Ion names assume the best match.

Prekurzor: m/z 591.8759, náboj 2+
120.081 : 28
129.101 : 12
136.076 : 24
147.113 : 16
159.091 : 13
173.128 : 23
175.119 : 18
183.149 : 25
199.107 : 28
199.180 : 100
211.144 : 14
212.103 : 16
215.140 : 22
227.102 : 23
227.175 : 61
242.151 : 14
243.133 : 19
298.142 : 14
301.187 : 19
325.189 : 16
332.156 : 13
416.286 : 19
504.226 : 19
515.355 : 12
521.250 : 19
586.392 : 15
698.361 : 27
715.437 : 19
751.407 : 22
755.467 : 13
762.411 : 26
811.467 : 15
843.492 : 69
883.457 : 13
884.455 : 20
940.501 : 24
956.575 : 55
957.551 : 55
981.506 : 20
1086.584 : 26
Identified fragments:
y1 +K: 147.113
y4 +GLV: 416.286
y5 +V: 515.355
y6 +A: 586.392
y7 +E: 715.437
y9 +GA: 843.492
y10 +L: 956.575
b2 +LL: 227.175
y1-H2O: 129.101
a2: 199.180
internal LGA: 242.151
Match: LLLGAEAVGLVK, probability 99%
Mods: none
Calculated mass: 1181.7384 Da
Mass error: -0.9 ppm
Share of listed intensity explained: 39%
Backbone bonds with an ion: 7 of 11
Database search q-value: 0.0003
Protein match: Anoctamin (ANO10, A0AAA9SX05)
Location: 79-90
Species: Bos taurus

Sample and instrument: Sample species: Bos taurus. Sample details: strain: Holstein; material: rumen epithelium. The peptides come from proteins digested with trypsin. Peptides were fragmented with HCD and the spectra were recorded on Q Exactive HF.